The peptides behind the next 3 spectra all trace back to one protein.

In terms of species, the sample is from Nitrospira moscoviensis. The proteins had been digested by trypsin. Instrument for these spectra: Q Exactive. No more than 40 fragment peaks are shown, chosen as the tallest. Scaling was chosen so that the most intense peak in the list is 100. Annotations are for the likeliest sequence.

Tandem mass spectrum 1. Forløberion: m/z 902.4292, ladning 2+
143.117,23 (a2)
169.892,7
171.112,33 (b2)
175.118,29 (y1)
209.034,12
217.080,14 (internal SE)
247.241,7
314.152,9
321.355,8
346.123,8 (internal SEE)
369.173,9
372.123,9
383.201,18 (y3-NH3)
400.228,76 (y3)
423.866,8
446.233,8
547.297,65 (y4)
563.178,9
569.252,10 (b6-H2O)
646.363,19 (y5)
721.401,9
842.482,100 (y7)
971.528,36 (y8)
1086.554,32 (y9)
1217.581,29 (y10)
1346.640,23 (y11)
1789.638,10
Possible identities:
1) GLASEEMDEPVVFPQR [99%]

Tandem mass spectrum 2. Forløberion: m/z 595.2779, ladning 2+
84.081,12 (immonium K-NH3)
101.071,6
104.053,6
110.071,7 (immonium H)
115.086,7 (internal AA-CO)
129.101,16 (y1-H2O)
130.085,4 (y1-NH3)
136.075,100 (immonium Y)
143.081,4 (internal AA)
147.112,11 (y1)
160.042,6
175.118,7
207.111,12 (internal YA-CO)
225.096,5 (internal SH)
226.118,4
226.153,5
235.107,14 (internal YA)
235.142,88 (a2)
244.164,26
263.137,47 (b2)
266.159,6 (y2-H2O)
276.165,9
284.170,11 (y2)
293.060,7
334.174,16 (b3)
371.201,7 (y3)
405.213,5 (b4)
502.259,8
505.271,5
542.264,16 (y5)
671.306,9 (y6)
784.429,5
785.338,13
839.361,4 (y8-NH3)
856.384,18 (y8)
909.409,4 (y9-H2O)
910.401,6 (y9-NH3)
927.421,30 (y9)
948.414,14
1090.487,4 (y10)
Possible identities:
1) VYAANEGNSHK [99%]

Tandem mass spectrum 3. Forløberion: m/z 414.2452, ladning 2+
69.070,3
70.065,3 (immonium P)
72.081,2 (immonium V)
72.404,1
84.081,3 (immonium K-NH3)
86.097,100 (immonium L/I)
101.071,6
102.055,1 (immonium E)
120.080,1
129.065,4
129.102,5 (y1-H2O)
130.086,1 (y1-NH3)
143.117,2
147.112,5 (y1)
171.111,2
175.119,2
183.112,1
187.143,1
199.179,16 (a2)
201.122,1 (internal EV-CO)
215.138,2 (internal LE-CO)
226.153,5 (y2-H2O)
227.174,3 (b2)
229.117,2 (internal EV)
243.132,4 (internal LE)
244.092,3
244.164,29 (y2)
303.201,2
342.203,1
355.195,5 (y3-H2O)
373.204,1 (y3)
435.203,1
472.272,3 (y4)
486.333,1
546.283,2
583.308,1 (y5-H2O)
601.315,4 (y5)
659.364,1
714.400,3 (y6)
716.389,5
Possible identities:
1) ILEVEPK [99%]

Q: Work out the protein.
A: Fructose-1,6-bisphosphatase class 1 (fbp, A0A0K2GFZ5).

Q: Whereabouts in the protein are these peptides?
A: GLASEEMDEPVVFPQR (81-96), VYAANEGNSHK (197-207), ILEVEPK (292-298).

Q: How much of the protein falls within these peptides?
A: 10% (34 of 325 residues).